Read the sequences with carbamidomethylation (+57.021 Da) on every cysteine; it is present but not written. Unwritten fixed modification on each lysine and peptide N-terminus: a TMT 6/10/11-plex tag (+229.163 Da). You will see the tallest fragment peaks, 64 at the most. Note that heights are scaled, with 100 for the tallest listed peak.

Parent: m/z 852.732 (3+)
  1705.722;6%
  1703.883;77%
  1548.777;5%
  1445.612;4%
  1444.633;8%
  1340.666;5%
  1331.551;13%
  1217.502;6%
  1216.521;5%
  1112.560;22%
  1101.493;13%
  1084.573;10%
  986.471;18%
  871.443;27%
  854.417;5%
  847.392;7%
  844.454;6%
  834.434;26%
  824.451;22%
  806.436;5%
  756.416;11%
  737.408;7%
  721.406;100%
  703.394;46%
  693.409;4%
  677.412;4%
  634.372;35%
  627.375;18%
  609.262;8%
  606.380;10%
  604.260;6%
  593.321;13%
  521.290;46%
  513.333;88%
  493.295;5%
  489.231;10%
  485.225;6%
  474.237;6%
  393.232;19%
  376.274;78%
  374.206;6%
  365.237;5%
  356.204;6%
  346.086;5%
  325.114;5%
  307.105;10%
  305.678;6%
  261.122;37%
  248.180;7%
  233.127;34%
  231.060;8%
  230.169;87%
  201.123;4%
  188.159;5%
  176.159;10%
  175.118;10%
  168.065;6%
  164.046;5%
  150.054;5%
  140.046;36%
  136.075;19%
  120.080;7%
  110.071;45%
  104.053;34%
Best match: YQISMPYLDDDDDENHK (0.99)
Chemical formula: C105[13C]8H168N24[15N]2O39S
Calculated mass: 2555.1892 Da
Explained intensity: 76%
Bonds covered: 14 of 16
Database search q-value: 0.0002
Taxon: Nematostella vectensis
Measured neutral mass: 2555.174 Da
Annotated peaks: 104.053 [M immonium]; 110.071 [H immonium]; 136.075 [Y immonium]; 201.123 [int. IS]; 230.169 [tag ion]; 231.060 [int. DD]; 233.127 [int. PY-CO]; 261.122 [int. PY]; 305.678 [y_3-NH3(2+)]; 346.086 [int. DDD]; 365.237 [a_1]; 374.206 [int. PYL]; 376.274 [y_1]; 393.232 [b_1]; 485.225 [y_6-NH3(2+)]; 489.231 [int. PYLD]; 493.295 [a_2]; 513.333 [y_2]; 521.290 [b_2]; 604.260 [int. PYLDD]; 606.380 [a_3]; 627.375 [y_3]; 634.372 [b_3]; 693.409 [a_4]; 703.394 [b_4-H2O]; 721.406 [b_4]; 756.416 [y_4]; 834.434 [b_5-H2O]; 854.417 [y_5-NH3]; 871.443 [y_5]; 986.471 [y_6]; 1101.493 [y_7]; 1112.560 [b_7]; 1216.521 [y_8]; 1331.551 [y_9]; 1340.666 [b_9]; 1444.633 [y_10]

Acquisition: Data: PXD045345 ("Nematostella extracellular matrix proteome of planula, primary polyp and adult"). Species sampled: Nematostella vectensis. Sample details: material: decellularized mesoglea (extracellular matrix). The protein sample was treated with trypsin for digestion. MS instrument: Q Exactive.